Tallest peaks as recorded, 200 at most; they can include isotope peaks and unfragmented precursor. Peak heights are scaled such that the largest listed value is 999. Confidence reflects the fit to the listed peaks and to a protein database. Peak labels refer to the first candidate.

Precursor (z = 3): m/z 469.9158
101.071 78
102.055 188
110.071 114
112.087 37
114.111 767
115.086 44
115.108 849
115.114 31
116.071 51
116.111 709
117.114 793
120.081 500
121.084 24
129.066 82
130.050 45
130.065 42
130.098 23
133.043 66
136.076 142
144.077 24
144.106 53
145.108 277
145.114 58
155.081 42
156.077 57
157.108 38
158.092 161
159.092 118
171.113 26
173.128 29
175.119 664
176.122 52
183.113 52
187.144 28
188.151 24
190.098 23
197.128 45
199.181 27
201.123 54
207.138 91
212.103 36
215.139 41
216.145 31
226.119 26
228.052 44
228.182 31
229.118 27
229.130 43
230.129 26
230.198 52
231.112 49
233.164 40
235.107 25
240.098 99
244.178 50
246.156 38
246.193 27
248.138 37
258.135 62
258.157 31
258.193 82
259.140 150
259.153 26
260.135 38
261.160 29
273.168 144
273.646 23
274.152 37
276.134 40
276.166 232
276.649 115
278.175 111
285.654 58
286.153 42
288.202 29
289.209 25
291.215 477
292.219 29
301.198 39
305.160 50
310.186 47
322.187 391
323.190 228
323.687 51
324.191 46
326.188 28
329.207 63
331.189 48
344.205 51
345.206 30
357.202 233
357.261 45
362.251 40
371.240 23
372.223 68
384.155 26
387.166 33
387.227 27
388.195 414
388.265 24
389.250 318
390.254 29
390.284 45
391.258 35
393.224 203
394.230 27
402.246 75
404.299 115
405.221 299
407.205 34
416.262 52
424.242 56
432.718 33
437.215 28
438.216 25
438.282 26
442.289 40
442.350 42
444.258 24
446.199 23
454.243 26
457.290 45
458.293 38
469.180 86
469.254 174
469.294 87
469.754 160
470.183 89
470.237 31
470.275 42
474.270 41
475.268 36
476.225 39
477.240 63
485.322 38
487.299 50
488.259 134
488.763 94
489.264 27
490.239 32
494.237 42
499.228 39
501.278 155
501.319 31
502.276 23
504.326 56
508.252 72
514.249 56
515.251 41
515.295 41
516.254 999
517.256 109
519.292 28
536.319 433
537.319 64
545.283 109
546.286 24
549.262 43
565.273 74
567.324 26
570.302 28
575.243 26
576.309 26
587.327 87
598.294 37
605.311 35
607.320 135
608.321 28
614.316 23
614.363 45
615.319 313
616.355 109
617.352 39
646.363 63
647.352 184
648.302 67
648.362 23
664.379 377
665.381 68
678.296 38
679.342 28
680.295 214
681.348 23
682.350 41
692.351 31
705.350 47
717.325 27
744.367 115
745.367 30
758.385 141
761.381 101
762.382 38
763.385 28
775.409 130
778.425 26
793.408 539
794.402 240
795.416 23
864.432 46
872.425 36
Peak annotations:
  175.119 y_1+ +R
  276.166 y_2+ +T
  389.250 y_3+ +L
  536.319 y_4+ +F
  664.379 y_5+ +Q
  273.168 b_1+ +[+144.1021]-Q
  388.195 b_2+ +D
  516.254 b_3+ +Q
  615.319 b_4+ +V
  744.367 b_5+ +E
  872.425 b_6+ +Q
  157.108 y_1-H2O+
  158.092 y_1-NH3+
  258.157 y_2-H2O+
  259.140 y_2-NH3+
  371.240 y_3-H2O+
  372.223 y_3-NH3+
  519.292 y_4-NH3+
  646.363 y_5-H2O+
  647.352 y_5-NH3+
  323.687 y_5-H2O++
  775.409 y_6-H2O+
  499.228 b_3-NH3+
  598.294 b_4-NH3+
  488.259 a_3+
  587.327 a_4+
  187.144 internal LT-CO
  197.128 internal LT-H2O
  201.123 internal VE-CO
  215.139 internal LT
  229.118 internal VE
  233.164 internal FL-CO
  248.138 internal QF-CO
  261.160 internal FL
  276.134 internal QF
  101.071 imm Q
  102.055 imm E
  112.087 imm R-NH3
  120.081 imm F
  145.108 whole tag
  114.111 reporter ion
  115.108 reporter ion
  115.114 reporter ion
  116.111 reporter ion
  117.114 reporter ion
  121.084 imm F 13C
  176.122 y_1+ 13C
  390.254 y_3+ 13C
  489.264 a_3+ 13C
  517.256 b_3+ 13C
  537.319 y_4+ 13C
  665.381 y_5+ 13C
  745.367 b_5+ 13C
Leading candidate: [+144.1021]-QDQVEQFLTR (prob. 99%)
Modifications: an iTRAQ 4-plex tag on the N-terminus
Molecular formula: C58[13C]3H98N17[15N]O20
Calculated mass: 1406.7276 Da
Cleavages seen: 9 of 9
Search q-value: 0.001
From protein: 4-hydroxyphenylpyruvate dioxygenase-like protein (Hpdl, Q8K248)
Position in protein: 241-250
Species: Mus musculus
Order taken from the database: none

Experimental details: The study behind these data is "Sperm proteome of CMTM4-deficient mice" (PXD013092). The specimen is from Mus musculus. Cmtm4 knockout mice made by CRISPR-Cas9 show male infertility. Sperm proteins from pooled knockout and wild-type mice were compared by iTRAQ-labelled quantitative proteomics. Conditions of this sample: material: sperm; itraq mix: Cmtm4 knockout and wild type. Protease: trypsin. Instrument | Q Exactive.